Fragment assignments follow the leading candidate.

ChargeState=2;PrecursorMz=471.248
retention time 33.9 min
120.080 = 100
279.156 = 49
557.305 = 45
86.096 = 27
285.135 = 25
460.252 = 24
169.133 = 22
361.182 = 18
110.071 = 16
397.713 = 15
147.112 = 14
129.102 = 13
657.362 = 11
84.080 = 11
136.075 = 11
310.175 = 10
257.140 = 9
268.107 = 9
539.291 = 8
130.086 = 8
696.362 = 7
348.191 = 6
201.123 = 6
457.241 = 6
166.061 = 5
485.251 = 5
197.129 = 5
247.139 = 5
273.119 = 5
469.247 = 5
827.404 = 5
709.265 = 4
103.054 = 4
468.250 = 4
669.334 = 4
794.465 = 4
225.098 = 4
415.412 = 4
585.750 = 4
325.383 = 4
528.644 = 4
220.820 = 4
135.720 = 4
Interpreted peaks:
147.112	y(1) +K
310.175	y(2) +Y
457.241	y(3) +F
657.362	y(5) +SL
397.713	y(6)²⁺ +H
285.135	b(2) +FH
485.251	b(4) +SL
129.102	y(1)-H2O
130.086	y(1)-NH3
257.140	a(2)
201.123	internal SL
225.098	internal HS
348.191	internal SLF
84.080	immonium K-NH3
86.096	immonium L/I
110.071	immonium H
120.080	immonium F
136.075	immonium Y
Best hit: FHSLFYK
Estimated probability: 0.95
Other candidates: none
Chemical formula: C48H64N10O10
Monoisotopic mass: 940.4807 Da

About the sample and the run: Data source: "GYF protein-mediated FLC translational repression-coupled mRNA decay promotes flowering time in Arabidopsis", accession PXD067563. The sample material stems from Arabidopsis thaliana. Sample conditions: material: seedlings; time: 1 week old; genotype: gyf-1 complemented with pGYF1-GYF1-GFP; treatment: GFP-Trap pull-down; extract: GFP-Trap immunoprecipitate, on-bead digest. Proteins were cut into peptides with trypsin. Mass spectrometer: Orbitrap Eclipse. Fragmentation method: HCD.